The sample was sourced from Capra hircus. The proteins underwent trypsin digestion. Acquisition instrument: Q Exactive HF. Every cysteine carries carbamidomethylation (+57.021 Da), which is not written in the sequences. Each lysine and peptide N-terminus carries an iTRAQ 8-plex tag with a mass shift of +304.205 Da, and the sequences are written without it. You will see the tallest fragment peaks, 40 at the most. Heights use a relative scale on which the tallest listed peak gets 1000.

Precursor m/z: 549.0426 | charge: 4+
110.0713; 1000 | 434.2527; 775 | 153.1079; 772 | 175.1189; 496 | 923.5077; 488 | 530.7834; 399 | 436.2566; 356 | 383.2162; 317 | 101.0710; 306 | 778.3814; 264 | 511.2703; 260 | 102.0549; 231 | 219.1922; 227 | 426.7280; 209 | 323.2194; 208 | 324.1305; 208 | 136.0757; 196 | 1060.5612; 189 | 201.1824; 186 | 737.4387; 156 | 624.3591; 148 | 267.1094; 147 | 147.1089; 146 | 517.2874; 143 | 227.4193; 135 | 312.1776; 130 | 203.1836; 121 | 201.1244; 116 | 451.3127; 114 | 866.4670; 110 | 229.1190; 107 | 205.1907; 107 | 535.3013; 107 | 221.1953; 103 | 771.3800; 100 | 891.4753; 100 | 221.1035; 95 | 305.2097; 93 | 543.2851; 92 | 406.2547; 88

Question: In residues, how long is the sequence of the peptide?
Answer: The peptide has 16 residues.

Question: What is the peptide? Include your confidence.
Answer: {"ETQDLIEHGELLQAHR": "99%"}

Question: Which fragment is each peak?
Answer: {"101.0710": "Imm-Q", "102.0549": "Imm-E", "110.0713": "Imm-H", "175.1189": "y1", "201.1244": "internal DL-CO", "229.1190": "internal DL", "267.1094": "internal EH", "305.2097": "cleaved tag", "312.1776": "y2", "324.1305": "internal EHG", "383.2162": "y3", "406.2547": "a1", "434.2527": "b1", "511.2703": "y4", "517.2874": "b2-H2O", "530.7834": "y9(2+)", "535.3013": "b2", "624.3591": "y5", "737.4387": "y6", "778.3814": "b4", "866.4670": "y7", "891.4753": "b5", "923.5077": "y8", "1060.5612": "y9"}

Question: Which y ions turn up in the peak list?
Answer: y1, y2, y3, y4, y5, y6, y7, y8 and y9.